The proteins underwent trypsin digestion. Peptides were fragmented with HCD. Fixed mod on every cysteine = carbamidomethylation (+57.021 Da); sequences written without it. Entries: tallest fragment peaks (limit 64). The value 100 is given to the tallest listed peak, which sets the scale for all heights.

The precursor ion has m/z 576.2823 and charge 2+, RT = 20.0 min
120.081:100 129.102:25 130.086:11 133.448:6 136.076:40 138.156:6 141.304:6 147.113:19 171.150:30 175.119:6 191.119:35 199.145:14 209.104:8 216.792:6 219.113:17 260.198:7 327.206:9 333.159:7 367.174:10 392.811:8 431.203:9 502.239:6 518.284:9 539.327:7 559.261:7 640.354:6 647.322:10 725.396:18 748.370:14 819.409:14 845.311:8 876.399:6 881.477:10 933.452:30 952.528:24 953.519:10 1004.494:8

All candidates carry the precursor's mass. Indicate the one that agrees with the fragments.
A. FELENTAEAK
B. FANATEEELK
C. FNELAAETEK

Best fit: B

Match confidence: 99%
Annotation: 120.081 = immonium F | 129.102 = y1-H2O | 130.086 = y1-NH3 | 147.113 = y1 | 191.119 = a2 | 219.113 = b2 | 260.198 = y2 | 333.159 = b3 | 518.284 = y4 | 647.322 = y5 | 748.370 = y6 | 819.409 = y7 | 933.452 = y8 | 1004.494 = y9